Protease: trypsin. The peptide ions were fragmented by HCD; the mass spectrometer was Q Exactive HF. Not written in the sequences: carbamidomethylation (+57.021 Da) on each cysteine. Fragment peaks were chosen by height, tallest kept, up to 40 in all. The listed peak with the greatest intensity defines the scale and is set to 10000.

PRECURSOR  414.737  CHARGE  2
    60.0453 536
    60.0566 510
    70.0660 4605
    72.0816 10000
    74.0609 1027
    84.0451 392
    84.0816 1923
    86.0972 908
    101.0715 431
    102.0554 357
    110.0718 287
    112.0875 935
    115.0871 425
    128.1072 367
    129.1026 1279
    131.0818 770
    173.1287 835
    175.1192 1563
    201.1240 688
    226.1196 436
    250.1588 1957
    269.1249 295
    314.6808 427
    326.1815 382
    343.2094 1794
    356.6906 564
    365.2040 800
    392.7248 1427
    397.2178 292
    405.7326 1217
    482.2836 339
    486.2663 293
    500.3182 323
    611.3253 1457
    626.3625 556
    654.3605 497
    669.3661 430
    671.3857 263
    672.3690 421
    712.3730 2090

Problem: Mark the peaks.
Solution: y1 175.1192, y3 343.2094, y4²⁺ 250.1588, y5²⁺ 314.6808, y6²⁺ 365.2040, b2 201.1240, b4 486.2663, b6 654.3605, y3-NH3 326.1815, y4-NH3 482.2836, y5-NH3 611.3253, y6-NH3 712.3730, y6-NH3²⁺ 356.6906, a2 173.1287, a6 626.3625, parent-H2O²⁺ 405.7326, imm(P) 70.0660, imm(V) 72.0816, imm(T) 74.0609, imm(E-H2O) 84.0451, imm(E) 102.0554, imm(R-NH3) 112.0875

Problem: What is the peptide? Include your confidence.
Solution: VTERPAR (firm)

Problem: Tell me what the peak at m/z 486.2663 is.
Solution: The peak at m/z 486.2663 is the ion b4, which here means the first 4 residues (VTER), charge 1+.

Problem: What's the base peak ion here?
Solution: The ion imm(V) accounts for m/z 72.0816: the immonium ion of valine.